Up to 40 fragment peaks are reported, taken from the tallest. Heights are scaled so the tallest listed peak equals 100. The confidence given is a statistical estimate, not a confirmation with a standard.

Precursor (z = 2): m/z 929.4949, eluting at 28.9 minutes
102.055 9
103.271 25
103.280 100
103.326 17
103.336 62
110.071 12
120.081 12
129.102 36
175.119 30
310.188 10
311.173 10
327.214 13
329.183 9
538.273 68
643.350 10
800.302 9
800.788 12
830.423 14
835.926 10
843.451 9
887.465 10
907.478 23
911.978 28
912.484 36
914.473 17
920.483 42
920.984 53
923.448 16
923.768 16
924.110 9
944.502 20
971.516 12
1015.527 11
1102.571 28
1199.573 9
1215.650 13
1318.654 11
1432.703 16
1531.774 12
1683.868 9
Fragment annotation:
m/z 175.119: y1+ +R
m/z 887.465: y8+
m/z 944.502: y9+ +G
m/z 1015.527: y10+ +A
m/z 1102.571: y11+ +S
m/z 1215.650: y12+ +I
m/z 1318.654: y13+ +C
m/z 1432.703: y14+ +N
m/z 1531.774: y15+ +V
m/z 327.214: b3+ +GIR
m/z 843.451: b8+
m/z 971.516: b10+ +AG
m/z 1683.868: b17+
m/z 835.926: y16-NH3++
m/z 310.188: b3-NH3+
m/z 920.483: parent-H2O++
m/z 920.984: parent-NH3++
m/z 329.183: internal ISAG
Top candidate: GIRVNCISAGPMQTLAAR
Confidence in the match: confident, 99%
Alternatives: none
Modified residues: none; Chemical formula: C77H136N26O23S2; Theoretical neutral mass: 1856.9713 Da; Matched intensity: 37%; Taxon: Akkermansia muciniphila; Observed mass: 1856.975 Da; Order not fixed by the main ion series: G1-R3, P11-A17

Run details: The origin of the sample is Akkermansia muciniphila ATCC BAA-835. Sample details: strain: MucT (ATCC BAA-835); material: cells; medium: basal medium; treatment: vehicle control; time: 21 h. Protease for the digest: trypsin. The instrument in this experiment was Orbitrap Exploris 480; ions were fragmented by HCD.